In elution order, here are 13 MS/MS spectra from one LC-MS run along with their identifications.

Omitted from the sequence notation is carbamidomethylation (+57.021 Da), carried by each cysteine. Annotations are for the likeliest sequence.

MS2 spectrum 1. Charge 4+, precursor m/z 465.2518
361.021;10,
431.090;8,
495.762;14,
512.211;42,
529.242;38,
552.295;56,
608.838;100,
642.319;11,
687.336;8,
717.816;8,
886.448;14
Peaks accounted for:
y6: 687.34
y8++: 495.76
y9++: 552.30
y10++: 608.84
b5: 529.24
b6: 642.32
b5-NH3: 512.21
What it could be:
1) KDGNNILLFRPEENAK (90%)

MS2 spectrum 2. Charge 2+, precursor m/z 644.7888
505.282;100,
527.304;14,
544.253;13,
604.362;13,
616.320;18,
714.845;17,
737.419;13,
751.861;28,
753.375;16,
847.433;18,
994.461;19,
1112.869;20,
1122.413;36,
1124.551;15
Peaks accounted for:
y4: 505.28
y7: 847.43
y8: 994.46
What it could be:
1) M(ox)FM(ox)ENVPNFK (90%)

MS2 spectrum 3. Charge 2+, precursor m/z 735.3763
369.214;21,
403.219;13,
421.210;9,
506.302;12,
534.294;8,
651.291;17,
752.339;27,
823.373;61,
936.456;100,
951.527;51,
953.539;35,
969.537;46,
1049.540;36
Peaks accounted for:
y6: 651.29
y7: 752.34
y8: 823.37
y9: 936.46
y10: 1049.54
b4: 421.21
b5: 534.29
a5: 506.30
What it could be:
1) YGSLIIATGCTASR (90%)

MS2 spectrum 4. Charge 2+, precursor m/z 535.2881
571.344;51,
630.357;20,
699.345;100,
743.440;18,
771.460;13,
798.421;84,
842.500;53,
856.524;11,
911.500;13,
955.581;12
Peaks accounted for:
y5: 699.35
y6: 798.42
y7: 911.50
What it could be:
1) ASIVYFDVR (90%)

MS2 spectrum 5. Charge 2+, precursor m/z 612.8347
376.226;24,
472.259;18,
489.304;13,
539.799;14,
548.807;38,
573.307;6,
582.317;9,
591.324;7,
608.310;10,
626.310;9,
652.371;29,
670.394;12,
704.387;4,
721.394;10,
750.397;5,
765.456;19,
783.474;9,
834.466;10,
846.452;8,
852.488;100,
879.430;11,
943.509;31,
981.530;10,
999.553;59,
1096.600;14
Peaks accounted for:
y3: 376.23
y4: 489.30
y5: 652.37
y6: 765.46
y7: 852.49
y8: 999.55
y9: 1096.60
y9++: 548.81
b6: 573.31
y7-H2O: 834.47
y9-H2O++: 539.80
PFSLY internal: 608.31
PFSLYL internal: 721.39
What it could be:
1) GAPFSLYLTQK (99%)

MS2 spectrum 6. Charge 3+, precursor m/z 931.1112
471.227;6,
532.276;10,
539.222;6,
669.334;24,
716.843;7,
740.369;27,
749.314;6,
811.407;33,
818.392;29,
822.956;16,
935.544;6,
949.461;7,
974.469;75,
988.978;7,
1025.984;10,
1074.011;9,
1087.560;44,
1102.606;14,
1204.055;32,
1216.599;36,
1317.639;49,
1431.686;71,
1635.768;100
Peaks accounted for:
y4: 532.28
y5: 669.33
y6: 740.37
y7: 811.41
y8: 974.47
y9: 1087.56
y10: 1216.60
y11: 1317.64
y12: 1431.69
y14: 1635.77
y14++: 818.39
y21++: 1204.06
What it could be:
1) GITINENGEEVGFNTEIYAAHEIDR (90%)

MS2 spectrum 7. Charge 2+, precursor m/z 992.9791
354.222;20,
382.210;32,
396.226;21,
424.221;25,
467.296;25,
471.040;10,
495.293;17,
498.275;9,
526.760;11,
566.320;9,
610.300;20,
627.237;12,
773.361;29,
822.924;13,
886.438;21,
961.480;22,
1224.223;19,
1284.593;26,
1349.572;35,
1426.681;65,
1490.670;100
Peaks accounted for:
y3: 424.22
y4: 610.30
y5: 773.36
y6: 886.44
y12: 1490.67
b4: 396.23
b5: 495.29
b6: 566.32
y10-CH4SO: 1284.59
a5: 467.30
PANV internal: 382.21
What it could be:
1) LPANVAAGM(ox)EELYWNYK (90%)

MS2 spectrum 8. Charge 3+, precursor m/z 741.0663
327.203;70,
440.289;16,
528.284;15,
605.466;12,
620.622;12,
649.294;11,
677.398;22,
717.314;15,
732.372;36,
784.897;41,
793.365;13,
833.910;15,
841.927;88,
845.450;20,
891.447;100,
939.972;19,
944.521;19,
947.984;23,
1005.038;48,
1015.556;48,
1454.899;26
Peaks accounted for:
y4: 528.28
y6: 732.37
y7: 845.45
y8: 944.52
y9: 1015.56
y15++: 784.90
y16++: 841.93
y17++: 891.45
y18++: 947.98
b3: 327.20
b4: 440.29
What it could be:
1) NVLIVNTNSGGHAVIGFYFAK (90%)

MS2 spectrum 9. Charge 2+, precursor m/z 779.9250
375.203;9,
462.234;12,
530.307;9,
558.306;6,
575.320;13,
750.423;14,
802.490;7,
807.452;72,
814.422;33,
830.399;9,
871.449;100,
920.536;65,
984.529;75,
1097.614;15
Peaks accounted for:
y7: 814.42
y8: 871.45
y9: 984.53
y10: 1097.61
b4: 462.23
b5: 575.32
y7-CH4SO: 750.42
y8-CH4SO: 807.45
y9-CH4SO: 920.54
FNI internal: 375.20
What it could be:
1) TVFNILGPM(ox)LNPAR (90%)

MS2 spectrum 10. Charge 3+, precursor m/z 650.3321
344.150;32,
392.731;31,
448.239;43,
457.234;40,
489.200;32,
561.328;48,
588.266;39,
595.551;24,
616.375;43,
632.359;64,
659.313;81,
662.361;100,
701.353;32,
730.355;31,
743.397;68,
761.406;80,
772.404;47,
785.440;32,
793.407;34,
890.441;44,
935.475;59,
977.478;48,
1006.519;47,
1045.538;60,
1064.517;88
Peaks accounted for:
y4: 448.24
y5: 561.33
y6: 632.36
y7: 761.41
y8: 890.44
y9: 977.48
y10: 1064.52
b4: 489.20
b5: 588.27
b6: 701.35
b7: 772.40
y7-H2O: 743.40
What it could be:
1) IMDEVIAISSEEAIETAK (99%)
Further peaks fit a co-eluting peptide: LTGITGGDQVAAAMGIYGPR (3+, m/z 650.00): y6 662.36, y7 793.41, y9 935.48, y10 1006.52

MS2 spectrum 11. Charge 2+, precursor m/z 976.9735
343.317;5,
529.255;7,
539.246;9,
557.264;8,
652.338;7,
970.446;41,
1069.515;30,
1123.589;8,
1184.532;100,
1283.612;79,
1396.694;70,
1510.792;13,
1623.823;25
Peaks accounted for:
y9: 970.45
y10: 1069.52
y11: 1184.53
y12: 1283.61
y13: 1396.69
y16: 1623.82
b6: 557.26
b6-H2O: 539.25
b7-H2O: 652.34
What it could be:
1) EAEGGLLVDVSCGSGLFSR (90%)

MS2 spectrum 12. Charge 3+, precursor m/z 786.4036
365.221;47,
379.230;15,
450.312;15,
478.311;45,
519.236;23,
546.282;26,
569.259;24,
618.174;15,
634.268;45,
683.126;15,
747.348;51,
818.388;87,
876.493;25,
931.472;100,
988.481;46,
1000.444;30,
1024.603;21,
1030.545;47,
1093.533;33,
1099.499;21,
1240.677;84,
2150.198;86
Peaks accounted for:
y4: 519.24
y5: 634.27
y6: 747.35
y7: 818.39
y8: 931.47
y9: 1030.55
y11: 1240.68
b6-H2O: 569.26
b10-H2O: 1000.44
b11-H2O: 1099.50
What it could be:
1) LDDGSVVNMSVPIVLAIDDEQK (90%)

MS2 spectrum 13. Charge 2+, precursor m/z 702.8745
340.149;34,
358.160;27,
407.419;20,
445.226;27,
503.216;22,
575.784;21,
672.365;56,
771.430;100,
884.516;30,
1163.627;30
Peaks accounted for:
y7: 672.37
y8: 771.43
y9: 884.52
b3: 358.16
b3-H2O: 340.15
b4-H2O: 503.22
What it could be:
1) ELDYLVGAVSNPK (90%)

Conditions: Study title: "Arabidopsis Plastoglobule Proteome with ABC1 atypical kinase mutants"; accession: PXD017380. The analysed material came from Arabidopsis thaliana. Conditions of this sample: strain: Col-0; time: 2.5 weeks growth; medium: soil, 16 hour photoperiod. The digest was prepared with trypsin. The data come from Q Exactive.